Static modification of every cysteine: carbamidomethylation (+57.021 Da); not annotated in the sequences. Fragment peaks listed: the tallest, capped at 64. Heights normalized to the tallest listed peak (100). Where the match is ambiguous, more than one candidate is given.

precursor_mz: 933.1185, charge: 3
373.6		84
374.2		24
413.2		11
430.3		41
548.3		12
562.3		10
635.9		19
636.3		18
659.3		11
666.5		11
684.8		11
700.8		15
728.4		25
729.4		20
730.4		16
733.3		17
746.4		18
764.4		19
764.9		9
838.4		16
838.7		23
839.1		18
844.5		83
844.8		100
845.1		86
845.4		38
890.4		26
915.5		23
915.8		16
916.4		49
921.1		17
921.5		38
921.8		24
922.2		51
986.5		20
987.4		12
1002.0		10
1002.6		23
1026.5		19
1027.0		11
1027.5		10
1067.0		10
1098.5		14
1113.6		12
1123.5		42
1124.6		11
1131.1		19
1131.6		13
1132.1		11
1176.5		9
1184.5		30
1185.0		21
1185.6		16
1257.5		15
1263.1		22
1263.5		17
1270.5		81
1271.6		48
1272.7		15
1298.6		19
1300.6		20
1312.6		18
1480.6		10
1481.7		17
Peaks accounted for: y3 +RVR at 430.3, y6 +NSD at 746.4, y6 2+ at 373.6, y10 at 1131.6, y11 2+ +W at 659.3, y13 2+ +PI at 764.4, y17 2+ at 1002.0, y18 2+ +E at 1067.0, y19 2+ +E at 1131.1, y21 3+ +NR at 844.8, b5 at 666.5, b9 at 1123.5, b9 2+ at 562.3, b10 +F at 1270.5, b10 2+ at 635.9, b12 +PI at 1480.6, b17 2+ at 1026.5, b20 2+ +NSD at 1184.5, b21 2+ +R at 1263.1, b22 2+ +V at 1312.6, y3-NH3 at 413.2, y6-H2O at 728.4, y8-NH3 at 915.5, y9-NH3 at 986.5, y10-H2O at 1113.6, y9-NH3 isotope at 987.4, b9 isotope at 1124.6, b10 isotope at 1271.6
Putative peptide: HENREENTLFPIWQAADNSDRVR, probability 99%
Monoisotopic mass: 2796.3328 Da | Intensity explained: 47% | Cleavages seen: 12 of 22 | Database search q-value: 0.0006 | Observed mass: 2796.334 Da | Order taken from the database: H1-E2, N3-R4, N7-L9, P11-I12, Q14-D17, N18-D20

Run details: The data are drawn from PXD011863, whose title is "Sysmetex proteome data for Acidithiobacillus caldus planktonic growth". The sample analysed here came from Acidithiobacillus caldus. Sample conditions: material: planktonic cells. Proteolysis: trypsin. The experiment used LTQ Orbitrap Elite as its mass spectrometer. Fragments were measured at unit resolution, so match them within 0.5 m/z.